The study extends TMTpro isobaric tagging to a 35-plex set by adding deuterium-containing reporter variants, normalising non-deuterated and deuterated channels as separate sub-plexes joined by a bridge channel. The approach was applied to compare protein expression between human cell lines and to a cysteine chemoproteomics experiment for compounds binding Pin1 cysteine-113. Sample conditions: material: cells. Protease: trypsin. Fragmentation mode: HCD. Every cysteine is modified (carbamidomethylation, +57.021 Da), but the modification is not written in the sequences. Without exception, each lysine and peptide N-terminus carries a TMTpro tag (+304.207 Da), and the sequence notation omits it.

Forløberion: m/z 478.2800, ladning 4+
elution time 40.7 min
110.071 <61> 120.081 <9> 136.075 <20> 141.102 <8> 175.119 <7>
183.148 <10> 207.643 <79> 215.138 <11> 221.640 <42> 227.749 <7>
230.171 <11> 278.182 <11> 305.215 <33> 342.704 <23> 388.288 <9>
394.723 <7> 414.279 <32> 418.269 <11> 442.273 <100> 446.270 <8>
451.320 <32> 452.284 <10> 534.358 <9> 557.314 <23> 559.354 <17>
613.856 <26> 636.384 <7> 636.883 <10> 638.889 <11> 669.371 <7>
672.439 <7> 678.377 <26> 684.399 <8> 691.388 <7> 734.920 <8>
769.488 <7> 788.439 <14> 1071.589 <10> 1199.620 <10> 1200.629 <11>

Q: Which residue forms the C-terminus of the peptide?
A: It is lysine (K).

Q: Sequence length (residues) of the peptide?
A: Length: 10 residues.

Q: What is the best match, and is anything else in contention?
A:
* HLELYDRDLK, 99%

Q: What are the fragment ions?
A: 451.320 is y1; 418.269 is y4^2; 557.314 is y6^2; 613.856 is y7^2; 678.377 is y8^2; 734.920 is y9^2; 442.273 is b1; 221.640 is b1^2; 278.182 is b2^2; 684.399 is b3; 342.704 is b3^2; 669.371 is y8-18^2; 414.279 is a1; 110.071 is immonium H; 136.075 is immonium Y; 305.215 is intact tag

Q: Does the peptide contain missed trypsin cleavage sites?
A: Missed cleavages: 1; C-terminal to R7.

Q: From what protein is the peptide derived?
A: U3 small nucleolar RNA-associated protein 15 homolog (UTP15, Q8TED0), residues 360 to 369.

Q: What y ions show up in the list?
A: y1, y4, y6, y7, y8 and y9.

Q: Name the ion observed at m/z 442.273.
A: At m/z 442.273 the ion is b1, which denotes the first residue (H), charge 1+.